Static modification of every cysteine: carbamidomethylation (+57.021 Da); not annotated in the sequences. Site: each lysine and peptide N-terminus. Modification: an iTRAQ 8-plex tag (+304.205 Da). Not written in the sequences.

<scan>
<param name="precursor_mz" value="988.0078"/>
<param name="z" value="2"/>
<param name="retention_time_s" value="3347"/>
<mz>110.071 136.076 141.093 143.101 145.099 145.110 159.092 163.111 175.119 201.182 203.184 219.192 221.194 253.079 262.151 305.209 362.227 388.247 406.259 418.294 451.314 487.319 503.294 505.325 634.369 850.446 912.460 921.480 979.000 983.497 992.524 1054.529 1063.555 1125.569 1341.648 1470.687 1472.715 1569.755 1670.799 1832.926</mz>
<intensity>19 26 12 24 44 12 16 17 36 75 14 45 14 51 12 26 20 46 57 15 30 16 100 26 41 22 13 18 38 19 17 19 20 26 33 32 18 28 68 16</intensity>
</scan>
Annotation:
| m/z | ion |
|---|---|
| 175.119 | y1 |
| 262.151 | y2 |
| 503.294 | y4 |
| 912.460 | y7 |
| 983.497 | y8 |
| 1054.529 | y9 |
| 1125.569 | y10 |
| 1341.648 | y12 |
| 1470.687 | y13 |
| 1569.755 | y14 |
| 406.259 | b1 |
| 505.325 | b2 |
| 634.369 | b3 |
| 850.446 | b5 |
| 921.480 | b6 |
| 992.524 | b7 |
| 1063.555 | b8 |
| 1472.715 | b11 |
| 487.319 | b2-H2O |
| 979.000 | precursor-H2O++ |
First choice: TVESEAAAFFDQISR
Match probability: 0.99
Modifications: only the fixed ones | Chemical formula: C80[13C]7H135N22[15N]O29 | Monoisotopic mass: 1974.0001 Da | Share of listed intensity explained: 50% | Protein: Proteasome activator complex subunit 3 (C7M84_012967, A0A423SXS8) | Position in protein: 151-165 | Protein's organism: Penaeus vannamei | Order not fixed by the main ion series: S4-E5, F9-D11, Q12-I13

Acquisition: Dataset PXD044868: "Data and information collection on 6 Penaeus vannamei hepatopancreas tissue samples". Species: Penaeus vannamei. Recorded for this sample: material: hepatopancreas; treatment: white spot syndrome virus infection; time: 12 h post infection. Digestion of the proteins employed trypsin. Spectra from Q Exactive HF.